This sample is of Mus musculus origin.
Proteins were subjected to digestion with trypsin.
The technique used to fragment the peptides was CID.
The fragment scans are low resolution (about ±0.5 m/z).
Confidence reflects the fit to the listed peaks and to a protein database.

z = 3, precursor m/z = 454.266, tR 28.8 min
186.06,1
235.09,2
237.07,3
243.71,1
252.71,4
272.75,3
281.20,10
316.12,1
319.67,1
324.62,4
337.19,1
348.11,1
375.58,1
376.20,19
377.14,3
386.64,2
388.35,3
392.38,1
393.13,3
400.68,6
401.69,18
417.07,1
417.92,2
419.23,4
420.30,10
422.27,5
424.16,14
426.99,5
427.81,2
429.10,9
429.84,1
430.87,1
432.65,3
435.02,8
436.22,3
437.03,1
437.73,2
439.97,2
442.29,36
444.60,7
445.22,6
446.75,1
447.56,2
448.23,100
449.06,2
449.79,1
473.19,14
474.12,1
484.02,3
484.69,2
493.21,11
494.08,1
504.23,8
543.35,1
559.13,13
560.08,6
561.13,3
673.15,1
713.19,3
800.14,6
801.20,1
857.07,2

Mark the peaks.
376.20 y1, 504.23 y2, 252.71 y2++, 281.20 y3++, 324.62 y4++, 401.69 y6++, 445.22 y7++, 559.13 b3, 713.19 b5, 400.68 b6++, 429.10 b7++, 420.30 b7-H2O++, 448.23 p-H2O+++, 377.14 y1 13C, 560.08 b3 13C

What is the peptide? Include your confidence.
[+229.1629]-ELSPGSGQK[+229.1629]
Confidence: 98%
Competing matches: none found

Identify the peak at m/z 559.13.
The peak at m/z 559.13 is the ion b3, which here means the first 3 residues (ELS), charge 1+.

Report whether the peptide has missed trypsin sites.
Zero missed sites.